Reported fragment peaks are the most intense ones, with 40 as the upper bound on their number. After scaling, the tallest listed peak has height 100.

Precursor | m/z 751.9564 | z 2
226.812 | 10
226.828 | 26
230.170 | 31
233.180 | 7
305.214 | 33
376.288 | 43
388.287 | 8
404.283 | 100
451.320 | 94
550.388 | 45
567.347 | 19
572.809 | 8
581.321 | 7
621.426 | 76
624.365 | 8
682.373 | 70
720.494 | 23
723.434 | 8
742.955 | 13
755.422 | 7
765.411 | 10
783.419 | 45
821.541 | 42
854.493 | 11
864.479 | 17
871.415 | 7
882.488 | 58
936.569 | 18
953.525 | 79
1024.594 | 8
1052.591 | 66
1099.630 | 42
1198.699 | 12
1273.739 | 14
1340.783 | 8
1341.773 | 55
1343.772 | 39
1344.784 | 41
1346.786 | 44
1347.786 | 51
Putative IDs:
* (tmtpro)-VYDTVAVK(tmtpro) | very strong
Modifications: a TMTpro tag on the N-terminus and a TMTpro tag on K8; Formula: C57[13C]14H117N11[15N]4O19; Calculated mass: 1501.9001 Da; Error: -1.2 ppm; Bond coverage: 7 of 7; Protein: Tetratricopeptide repeat protein (Bd0043, Q6MRN2); Residues: 177-184; Order not fixed by the main ion series: none
Ion assignments:
226.812 | 10 unknown
226.828 | 26 unknown
230.170 | 31 unknown
233.180 | 7 unknown
305.214 | 33 intact tag
376.288 | 43 a1
388.287 | 8 unknown
404.283 | 100 b1
451.320 | 94 y1
550.388 | 45 y2
567.347 | 19 b2
572.809 | 8 unknown
581.321 | 7 unknown
621.426 | 76 y3
624.365 | 8 unknown
682.373 | 70 b3
720.494 | 23 y4
723.434 | 8 unknown
742.955 | 13 parent-H2O++
755.422 | 7 a4
765.411 | 10 b4-H2O
783.419 | 45 b4
821.541 | 42 y5
854.493 | 11 a5
864.479 | 17 b5-H2O
871.415 | 7 unknown
882.488 | 58 b5
936.569 | 18 y6
953.525 | 79 b6
1024.594 | 8 a7
1052.591 | 66 b7
1099.630 | 42 y7
1198.699 | 12 unknown
1273.739 | 14 unknown
1340.783 | 8 unknown
1341.773 | 55 unknown
1343.772 | 39 unknown
1344.784 | 41 unknown
1346.786 | 44 unknown
1347.786 | 51 unknown

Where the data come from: Source species: Bdellovibrio bacteriovorus HD100. Sample details: strain: HD100 and K-12 MG1655; material: cell pellet; genotype: wild type; medium: Ca/HEPES buffer. The digesting enzyme was trypsin. Analysis was carried out on Orbitrap Fusion Lumos.